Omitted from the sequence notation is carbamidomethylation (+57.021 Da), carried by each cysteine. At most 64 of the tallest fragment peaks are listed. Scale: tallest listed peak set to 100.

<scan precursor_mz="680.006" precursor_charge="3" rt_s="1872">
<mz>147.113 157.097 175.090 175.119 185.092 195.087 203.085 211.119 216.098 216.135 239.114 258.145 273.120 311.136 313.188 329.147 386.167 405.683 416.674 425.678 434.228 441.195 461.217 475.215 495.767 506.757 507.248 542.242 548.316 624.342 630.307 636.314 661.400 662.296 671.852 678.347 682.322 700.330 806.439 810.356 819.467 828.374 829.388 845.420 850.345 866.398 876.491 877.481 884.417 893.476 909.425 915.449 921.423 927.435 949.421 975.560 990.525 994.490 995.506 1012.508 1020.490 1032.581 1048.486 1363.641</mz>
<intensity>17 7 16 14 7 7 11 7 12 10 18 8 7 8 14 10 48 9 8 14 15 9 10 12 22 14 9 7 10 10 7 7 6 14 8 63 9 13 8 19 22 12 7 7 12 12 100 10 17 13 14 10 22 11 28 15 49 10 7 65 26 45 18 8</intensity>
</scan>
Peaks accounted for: none made
Ranking: unknown
Observed mass: 2036.996 Da

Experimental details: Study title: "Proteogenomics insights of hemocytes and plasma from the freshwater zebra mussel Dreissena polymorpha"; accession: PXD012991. Biological source: Dreissena polymorpha. The peptides result from digestion with trypsin. Instrument = Q Exactive.